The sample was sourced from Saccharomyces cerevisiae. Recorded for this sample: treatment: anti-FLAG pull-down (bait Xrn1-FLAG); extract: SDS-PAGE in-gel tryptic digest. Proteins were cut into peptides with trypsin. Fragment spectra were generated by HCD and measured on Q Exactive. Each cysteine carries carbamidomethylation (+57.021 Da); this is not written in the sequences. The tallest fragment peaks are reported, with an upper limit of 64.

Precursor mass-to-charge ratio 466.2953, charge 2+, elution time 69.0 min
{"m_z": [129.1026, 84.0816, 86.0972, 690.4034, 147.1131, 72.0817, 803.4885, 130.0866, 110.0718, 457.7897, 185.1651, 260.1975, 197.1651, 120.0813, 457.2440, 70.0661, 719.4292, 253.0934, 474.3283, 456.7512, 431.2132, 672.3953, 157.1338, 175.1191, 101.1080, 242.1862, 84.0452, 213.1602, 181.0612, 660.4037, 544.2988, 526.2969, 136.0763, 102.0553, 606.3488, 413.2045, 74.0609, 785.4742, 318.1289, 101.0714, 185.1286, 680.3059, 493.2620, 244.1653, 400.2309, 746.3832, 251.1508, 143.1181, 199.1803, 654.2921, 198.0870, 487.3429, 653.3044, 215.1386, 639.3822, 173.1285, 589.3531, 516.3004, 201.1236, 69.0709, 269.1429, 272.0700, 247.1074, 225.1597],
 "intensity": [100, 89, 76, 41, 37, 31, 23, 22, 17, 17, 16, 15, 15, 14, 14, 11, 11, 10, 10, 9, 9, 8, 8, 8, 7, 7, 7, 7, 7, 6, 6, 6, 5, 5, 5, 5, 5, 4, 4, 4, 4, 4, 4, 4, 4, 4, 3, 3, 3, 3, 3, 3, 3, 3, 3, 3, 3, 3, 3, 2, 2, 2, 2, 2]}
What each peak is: 147.1131 y(1), 260.1975 y(2), 474.3283 y(4), 589.3531 y(5), 690.4034 y(6), 803.4885 y(7), 242.1862 b(2), 672.3953 b(6), 785.4742 b(7), 129.1026 y(1)-H2O, 130.0866 y(1)-NH3, 225.1597 b(2)-NH3, 101.1080 a(1), 318.1289 internal TDT, 431.2132 internal ITDT, 74.0609 imm. T, 84.0816 imm. K-NH3, 86.0972 imm. L/I
Top candidate: KITDTLLK
Match probability: 0.99
Next best: n/a
Theoretical neutral mass: 930.5750 Da
Bond coverage: 6 of 7
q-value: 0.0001
Source protein: Protein KRI1 (KRI1, P42846)
Residues the ladder does not order: T5-L6